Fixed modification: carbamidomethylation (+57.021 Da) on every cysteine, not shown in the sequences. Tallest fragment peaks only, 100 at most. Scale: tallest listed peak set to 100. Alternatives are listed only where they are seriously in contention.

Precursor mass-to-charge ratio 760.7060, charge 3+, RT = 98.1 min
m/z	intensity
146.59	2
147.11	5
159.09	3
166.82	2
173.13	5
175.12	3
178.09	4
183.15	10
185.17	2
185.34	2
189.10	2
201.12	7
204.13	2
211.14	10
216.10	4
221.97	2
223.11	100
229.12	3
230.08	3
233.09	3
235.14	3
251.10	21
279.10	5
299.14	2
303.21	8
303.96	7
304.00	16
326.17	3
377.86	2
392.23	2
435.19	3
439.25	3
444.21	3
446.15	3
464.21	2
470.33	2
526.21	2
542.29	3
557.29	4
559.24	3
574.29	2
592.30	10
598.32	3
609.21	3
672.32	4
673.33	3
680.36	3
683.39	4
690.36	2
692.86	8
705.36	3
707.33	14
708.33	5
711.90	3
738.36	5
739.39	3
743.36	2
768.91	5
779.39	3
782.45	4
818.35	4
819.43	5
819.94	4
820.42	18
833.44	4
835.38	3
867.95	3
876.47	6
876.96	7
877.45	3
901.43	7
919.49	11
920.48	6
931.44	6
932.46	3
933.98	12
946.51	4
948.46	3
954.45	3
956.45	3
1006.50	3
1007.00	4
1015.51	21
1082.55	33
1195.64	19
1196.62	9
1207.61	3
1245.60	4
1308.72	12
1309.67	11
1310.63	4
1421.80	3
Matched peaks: 147.11 [y1], 201.12 [DL-CO internal], 216.10 [NT internal], 223.11 [a2], 229.12 [DL internal], 230.08 [DN internal], 233.09 [b2-H2O], 251.10 [b2], 279.10 [YD internal], 303.21 [y2], 444.21 [NTDL internal], 446.15 [DNTD internal], 574.29 [y5-H2O], 592.30 [y5], 598.32 [y10²⁺], 707.33 [y6], 768.91 [y13²⁺], 819.43 [y14²⁺], 820.42 [y7], 867.95 [y15-NH3²⁺], 876.47 [y15²⁺], 876.96 [y15²⁺+i], 919.49 [y8], 933.98 [y16²⁺], 1006.50 [y17-H2O²⁺], 1007.00 [y17-NH3²⁺], 1015.51 [y17²⁺], 1082.55 [y9], 1195.64 [y10], 1308.72 [y11], 1421.80 [y12]
What it could be: {"SYYDNTDLLIYVIDSSDRK": "99%"}
PTMs: none
Formula: C101H154N24O36
Mass error: +0.2 ppm
Intensity explained: 59%
Bond coverage: 15 of 18
Measured neutral mass: 2279.096 Da

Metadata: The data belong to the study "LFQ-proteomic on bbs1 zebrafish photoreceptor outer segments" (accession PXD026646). The sample was sourced from Danio rerio. Sample conditions: material: photoreceptor outer segments (retina); genotype: wild type sibling; time: adult, 5 months; extract: sucrose gradient enriched outer segments. The protein sample was treated with trypsin for digestion. The mass spectrometer used was Q Exactive HF, with HCD as the fragmentation method.